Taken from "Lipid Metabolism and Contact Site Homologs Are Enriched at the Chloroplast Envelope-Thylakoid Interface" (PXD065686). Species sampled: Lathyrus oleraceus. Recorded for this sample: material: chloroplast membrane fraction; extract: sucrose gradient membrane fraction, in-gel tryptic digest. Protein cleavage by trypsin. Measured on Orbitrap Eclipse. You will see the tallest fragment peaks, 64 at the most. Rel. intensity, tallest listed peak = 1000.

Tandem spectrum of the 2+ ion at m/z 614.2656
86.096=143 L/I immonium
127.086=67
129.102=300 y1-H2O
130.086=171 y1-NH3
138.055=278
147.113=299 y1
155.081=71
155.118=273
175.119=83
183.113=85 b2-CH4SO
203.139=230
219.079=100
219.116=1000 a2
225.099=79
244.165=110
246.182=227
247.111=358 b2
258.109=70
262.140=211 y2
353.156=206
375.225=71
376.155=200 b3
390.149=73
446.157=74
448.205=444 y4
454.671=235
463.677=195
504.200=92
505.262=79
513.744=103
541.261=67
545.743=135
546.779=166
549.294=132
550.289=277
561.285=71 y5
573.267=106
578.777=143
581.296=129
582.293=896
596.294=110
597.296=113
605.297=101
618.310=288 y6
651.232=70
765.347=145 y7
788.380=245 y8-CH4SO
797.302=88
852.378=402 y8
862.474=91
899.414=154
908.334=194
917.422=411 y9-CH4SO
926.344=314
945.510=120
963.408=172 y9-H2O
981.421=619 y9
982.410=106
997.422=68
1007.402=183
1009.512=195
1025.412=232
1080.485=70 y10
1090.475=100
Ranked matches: {"M[Oxidation]VESM[Oxidation]GIGEDK": "confident"}
PTMs: oxidation on M1 and oxidation on M5 | Molecular formula: C48H82N12O21S2 | Calculated mass: 1226.5159 Da | Precursor error: +0.6 ppm | Cleavages seen: 9 of 10 | Protein match: Thioredoxin domain-containing protein (KIW84_031585, A0A9D4XQW7) | Protein positions: 11-21 | Observed mass: 1226.517 Da | Order not shown by the fragments: G8-E9